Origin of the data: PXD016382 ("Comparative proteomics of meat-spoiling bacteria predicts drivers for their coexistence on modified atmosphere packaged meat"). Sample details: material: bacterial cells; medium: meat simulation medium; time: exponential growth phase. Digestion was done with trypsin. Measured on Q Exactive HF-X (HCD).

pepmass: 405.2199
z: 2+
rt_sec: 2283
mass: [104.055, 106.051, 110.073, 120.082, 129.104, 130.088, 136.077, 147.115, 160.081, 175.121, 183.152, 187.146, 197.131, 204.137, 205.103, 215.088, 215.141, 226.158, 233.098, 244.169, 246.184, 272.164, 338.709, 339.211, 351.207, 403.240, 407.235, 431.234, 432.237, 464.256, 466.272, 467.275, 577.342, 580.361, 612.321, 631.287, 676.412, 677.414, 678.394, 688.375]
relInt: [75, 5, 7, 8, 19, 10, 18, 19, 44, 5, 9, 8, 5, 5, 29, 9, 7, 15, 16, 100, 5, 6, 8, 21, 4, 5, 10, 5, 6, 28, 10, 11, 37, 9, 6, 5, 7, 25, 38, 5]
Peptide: MTIGYPK
Match confidence: confident
Mods: none | Calculated monoisotopic mass: 808.4153 Da | Share of listed intensity explained: 68% | Bond coverage: 6 of 6
Explained peaks: Imm-M at 104.055, y1-H2O at 129.104, y1-NH3 at 130.088, Imm-Y at 136.077, y1 at 147.115, int TI-CO at 187.146, int TI-H2O at 197.131, a2 at 205.103, b2-H2O at 215.088, int TI at 215.141, y2-H2O at 226.158, b2 at 233.098, y2 at 244.169, int TIG at 272.164, y3 at 407.235, int IGYP at 431.234, y4 at 464.256, y5 at 577.342, y6 at 678.394